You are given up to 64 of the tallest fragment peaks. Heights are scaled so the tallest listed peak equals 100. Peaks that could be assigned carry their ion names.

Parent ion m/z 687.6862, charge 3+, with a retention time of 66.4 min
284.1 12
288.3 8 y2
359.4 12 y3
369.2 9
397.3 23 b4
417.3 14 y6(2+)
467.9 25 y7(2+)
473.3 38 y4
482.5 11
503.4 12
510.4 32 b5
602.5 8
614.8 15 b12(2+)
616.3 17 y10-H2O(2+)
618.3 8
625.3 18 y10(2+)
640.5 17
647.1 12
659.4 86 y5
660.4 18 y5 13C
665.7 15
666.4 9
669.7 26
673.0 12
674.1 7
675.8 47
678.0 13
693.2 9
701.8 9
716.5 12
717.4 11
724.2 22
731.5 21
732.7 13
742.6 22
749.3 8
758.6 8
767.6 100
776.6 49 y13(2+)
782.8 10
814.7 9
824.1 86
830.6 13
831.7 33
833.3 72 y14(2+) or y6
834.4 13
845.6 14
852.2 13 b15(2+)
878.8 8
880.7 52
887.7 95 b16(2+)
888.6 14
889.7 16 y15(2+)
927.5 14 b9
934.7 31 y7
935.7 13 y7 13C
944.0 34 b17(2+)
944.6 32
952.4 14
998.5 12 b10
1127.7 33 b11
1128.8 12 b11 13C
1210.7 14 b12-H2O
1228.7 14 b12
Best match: IGIIISTNDAETC[Propionamide]WNALR
Reliability: 0.99
Mods: propionamide on C13 | Formula: C89H145N25O29S | Precursor mass error: +0.3 ppm | Cleavages seen: 13 of 17 | Precursor neutral mass: 2060.037 Da | Residues whose order the peaks leave open: I1-I3, S6-N8

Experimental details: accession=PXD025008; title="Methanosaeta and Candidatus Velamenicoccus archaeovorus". Experimental condition: run type: fraction series; organism: Methanosaeta and Candidatus Velamenicoccus archaeovorus (enrichment culture); material: cells; medium: methanogenic medium with limonene as carbon source; extract: 10 000 S pellet (10kS cells); fraction: gel slice 10. Proteins were digested with trypsin. Acquisition details: instrument LTQ Orbitrap Velos, fragmentation CID. The fragment scans are low resolution (about ±0.5 m/z).